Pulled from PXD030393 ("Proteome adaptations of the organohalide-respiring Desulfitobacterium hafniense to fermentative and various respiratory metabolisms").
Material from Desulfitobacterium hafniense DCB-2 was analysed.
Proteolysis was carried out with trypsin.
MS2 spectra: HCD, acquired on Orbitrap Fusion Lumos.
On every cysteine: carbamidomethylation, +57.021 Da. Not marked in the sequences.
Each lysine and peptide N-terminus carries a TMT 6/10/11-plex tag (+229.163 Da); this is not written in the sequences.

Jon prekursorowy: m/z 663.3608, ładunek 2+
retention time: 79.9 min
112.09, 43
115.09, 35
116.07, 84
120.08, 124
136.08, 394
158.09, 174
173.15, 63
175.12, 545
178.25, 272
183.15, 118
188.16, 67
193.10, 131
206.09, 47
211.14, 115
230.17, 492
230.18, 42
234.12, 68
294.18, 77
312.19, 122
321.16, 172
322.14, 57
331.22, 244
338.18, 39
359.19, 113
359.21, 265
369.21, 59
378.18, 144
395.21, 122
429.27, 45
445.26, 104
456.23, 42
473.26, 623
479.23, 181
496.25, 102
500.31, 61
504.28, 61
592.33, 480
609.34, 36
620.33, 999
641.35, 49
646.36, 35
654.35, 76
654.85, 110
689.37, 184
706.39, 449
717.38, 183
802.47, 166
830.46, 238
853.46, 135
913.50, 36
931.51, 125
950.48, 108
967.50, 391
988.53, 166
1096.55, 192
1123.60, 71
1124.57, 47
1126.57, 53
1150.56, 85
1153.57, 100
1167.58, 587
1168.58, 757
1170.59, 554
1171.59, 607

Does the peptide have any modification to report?
Nope.

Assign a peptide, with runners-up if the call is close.
ENFPITGYR
ID confidence: 99%
Also possible: none

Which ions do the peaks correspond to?
b3 620.33, b2 473.26, y1 175.12, whole tag 230.17, a3 592.33, y6 706.39, Imm-Y 136.08, y8 967.50, b1 359.21, a1 331.22, b5 830.46, y6-NH3 689.37, b4 717.38, y4-NH3 479.23, y1-NH3 158.09, y2-NH3 321.16, a5 802.47, b7 988.53, y3-NH3 378.18, y7 853.46, b6 931.51, Imm-F 120.08, int. PIT 312.19, y3 395.21, int. PI-CO 183.15, int. PI 211.14, precursor-NH3++ 654.85, y8-NH3 950.48, a2 445.26, y4 496.25, int. PIT-H2O 294.18, precursor-H2O++ 654.35, int. PITG 369.21, int. TGY 322.14, Imm-R-NH3 112.09, b2-NH3 456.23, y2 338.18, y5 609.34, b6-H2O 913.50

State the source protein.
Aspartate ammonia-lyase (Dhaf_4355, B8FVF8), residues 28 to 36.

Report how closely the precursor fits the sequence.
The m/z should be 663.3562 in theory, so the error is +6.9 ppm.